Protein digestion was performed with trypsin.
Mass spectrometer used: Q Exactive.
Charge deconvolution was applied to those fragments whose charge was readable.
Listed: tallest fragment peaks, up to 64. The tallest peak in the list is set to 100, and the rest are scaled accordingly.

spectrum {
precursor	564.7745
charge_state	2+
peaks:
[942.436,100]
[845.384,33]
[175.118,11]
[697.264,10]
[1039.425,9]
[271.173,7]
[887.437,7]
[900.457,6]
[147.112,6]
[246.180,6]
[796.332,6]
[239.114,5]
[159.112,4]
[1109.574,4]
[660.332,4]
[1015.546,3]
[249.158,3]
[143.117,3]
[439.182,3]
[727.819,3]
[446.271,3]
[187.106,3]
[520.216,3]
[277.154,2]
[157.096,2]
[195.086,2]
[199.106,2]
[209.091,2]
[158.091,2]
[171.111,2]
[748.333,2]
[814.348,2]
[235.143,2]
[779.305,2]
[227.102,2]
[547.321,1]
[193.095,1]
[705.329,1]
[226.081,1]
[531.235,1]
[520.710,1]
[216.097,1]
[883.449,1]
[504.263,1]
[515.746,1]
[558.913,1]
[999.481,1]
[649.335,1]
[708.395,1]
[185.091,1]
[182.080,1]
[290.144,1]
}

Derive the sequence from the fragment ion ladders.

The precursor has m/z 564.7745 and charge 2+, which gives a neutral mass of 1127.534 Da.

y ladder as read from the C-terminus, with water plus a proton (19.018) as the base:
y1 147.112: +128.094 = K
y2 246.180: +99.068 = V
y4 504.263: +258.083 = a gap consistent with E + E
y6 748.333: +244.070 = possibly D + E, or M(+15.99) + P (order not shown)
y7 845.384: +97.051 = P
y8 942.436: +97.052 = P
How far from the last y ion to MH+? 186.11 = possibly S + V (order not shown)

Partial sequence: [gap 186.11]PP[gap 244.070][gap 258.083]VK.

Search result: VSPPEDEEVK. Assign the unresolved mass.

- VS: calculated 186.100, observed 186.11
- ED: calculated 244.070, observed 244.070
- EE: calculated 258.085, observed 258.083
Whole peptide: calculated 1127.535 Da, measured 1127.534.

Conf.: 0.99
Peak assignments: 147.112 y1, 157.096 internal SP-CO, 159.112 a2, 185.091 internal SP, 187.106 b2, 199.106 internal PE-CO, 209.091 internal PE-H2O, 227.102 internal PE, 246.180 y2, 439.182 internal PPED, 504.263 y4, 697.264 internal PPEDEE, 748.333 y6, 845.384 y7, 942.436 y8